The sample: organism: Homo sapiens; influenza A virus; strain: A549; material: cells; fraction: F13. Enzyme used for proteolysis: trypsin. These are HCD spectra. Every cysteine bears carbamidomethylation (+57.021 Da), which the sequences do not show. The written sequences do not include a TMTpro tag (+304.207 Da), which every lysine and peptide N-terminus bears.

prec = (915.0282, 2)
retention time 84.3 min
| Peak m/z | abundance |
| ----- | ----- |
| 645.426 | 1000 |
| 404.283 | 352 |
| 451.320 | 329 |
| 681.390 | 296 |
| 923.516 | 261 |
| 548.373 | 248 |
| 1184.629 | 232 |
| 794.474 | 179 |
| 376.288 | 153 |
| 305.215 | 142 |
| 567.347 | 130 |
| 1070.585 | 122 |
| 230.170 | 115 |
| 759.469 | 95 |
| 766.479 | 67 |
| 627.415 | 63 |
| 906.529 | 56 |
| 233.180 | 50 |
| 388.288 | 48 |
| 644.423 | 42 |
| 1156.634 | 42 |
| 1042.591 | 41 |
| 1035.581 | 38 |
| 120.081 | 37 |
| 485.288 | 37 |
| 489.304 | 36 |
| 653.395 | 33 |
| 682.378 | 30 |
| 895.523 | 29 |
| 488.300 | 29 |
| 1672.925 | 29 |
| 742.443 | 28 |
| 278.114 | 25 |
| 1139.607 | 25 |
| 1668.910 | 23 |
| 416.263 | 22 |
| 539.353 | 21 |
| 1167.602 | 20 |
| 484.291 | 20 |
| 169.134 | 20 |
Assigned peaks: 120.08 immonium F; 278.11 internal YN; 305.22 cleaved tag; 376.29 a1; 404.28 b1; 451.32 y1; 539.35 a2; 548.37 y2; 567.35 b2; 627.42 y3-18; 645.43 y3; 653.40 a3; 681.39 b3; 742.44 y4-17; 759.47 y4; 766.48 a4; 794.47 b4; 895.52 a5; 923.52 b5; 1035.58 y6; 1042.59 a6; 1070.59 b6; 1156.63 a7; 1167.60 b7-17; 1184.63 b7
Top candidate: VYNIEFNPPK (99%)
Monoisotopic mass: 1828.0380 Da
Protein: GTP:AMP phosphotransferase AK3, mitochondrial (AK3, Q9UIJ7)
Measured neutral mass: 1828.042 Da